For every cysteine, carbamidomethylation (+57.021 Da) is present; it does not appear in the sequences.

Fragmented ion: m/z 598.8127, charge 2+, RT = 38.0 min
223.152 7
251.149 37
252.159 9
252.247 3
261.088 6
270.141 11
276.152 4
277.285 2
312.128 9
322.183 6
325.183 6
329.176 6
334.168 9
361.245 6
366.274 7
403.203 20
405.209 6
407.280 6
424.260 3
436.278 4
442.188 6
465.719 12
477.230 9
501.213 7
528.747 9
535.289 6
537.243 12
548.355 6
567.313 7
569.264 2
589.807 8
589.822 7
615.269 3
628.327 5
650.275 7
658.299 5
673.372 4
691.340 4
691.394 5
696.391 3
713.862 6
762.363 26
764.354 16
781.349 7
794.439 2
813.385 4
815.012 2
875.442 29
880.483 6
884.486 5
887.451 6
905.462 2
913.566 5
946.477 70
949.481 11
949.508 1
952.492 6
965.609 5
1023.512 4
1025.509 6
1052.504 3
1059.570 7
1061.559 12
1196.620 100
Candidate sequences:
1. HLAIIMDGNGR, 0.99
Modifications: none; Monoisotopic mass: 1195.6132 Da; Bonds covered: 6 of 10; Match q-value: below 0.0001; Observed mass: 1195.611 Da; Residues whose order the peaks leave open: M6-D7, G8-R11
Interpreted peaks: 223.152 [a2]; 251.149 [b2]; 322.183 [b3]; 403.203 [y4]; 501.213 [y5-17]; 548.355 [b5]; 589.807 [p-18^2]; 762.363 [y7]; 794.439 [b7]; 875.442 [y8]; 946.477 [y9]; 1059.570 [y10]; 1196.620 [p]

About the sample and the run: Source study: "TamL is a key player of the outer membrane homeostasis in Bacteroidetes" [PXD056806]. The sample material stems from Flavobacterium johnsoniae. Sample details: medium: CYE medium. Proteolysis: trypsin. Acquisition instrument: timsTOF Pro.